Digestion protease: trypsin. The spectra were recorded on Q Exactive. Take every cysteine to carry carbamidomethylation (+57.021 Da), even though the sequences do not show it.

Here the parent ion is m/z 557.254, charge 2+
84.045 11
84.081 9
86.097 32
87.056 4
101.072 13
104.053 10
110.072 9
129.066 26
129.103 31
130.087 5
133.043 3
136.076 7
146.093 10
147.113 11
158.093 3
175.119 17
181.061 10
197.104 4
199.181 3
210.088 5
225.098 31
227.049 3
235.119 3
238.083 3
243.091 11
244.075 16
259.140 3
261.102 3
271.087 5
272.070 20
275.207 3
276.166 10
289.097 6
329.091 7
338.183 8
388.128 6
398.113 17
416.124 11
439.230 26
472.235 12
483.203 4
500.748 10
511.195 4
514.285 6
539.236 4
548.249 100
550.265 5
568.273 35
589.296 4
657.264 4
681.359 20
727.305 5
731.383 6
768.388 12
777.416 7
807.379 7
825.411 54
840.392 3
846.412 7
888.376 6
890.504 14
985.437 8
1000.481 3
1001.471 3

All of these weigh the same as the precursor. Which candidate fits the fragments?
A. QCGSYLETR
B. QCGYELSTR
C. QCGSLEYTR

Answer C: QCGSLEYTR. Looking at matched b and y ions, we get 7 for A, 6 for B and 9 for C.

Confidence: secure
Peak assignments: [(175.119, "y1"), (276.166, "y2"), (439.230, "y3"), (568.273, "y4"), (681.359, "y5"), (768.388, "y6"), (825.411, "y7"), (985.437, "y8"), (289.097, "b2"), (158.093, "y1-17"), (259.140, "y2-17"), (550.265, "y4-18"), (271.087, "b2-18"), (272.070, "b2-17"), (329.091, "b3-17"), (416.124, "b4-17"), (657.264, "b6-18"), (101.072, "a1"), (261.102, "a2"), (548.249, "prec-18^2"), (84.045, "Imm-E-18"), (86.097, "Imm-L/I"), (133.043, "Imm-C(cam)"), (136.076, "Imm-Y")]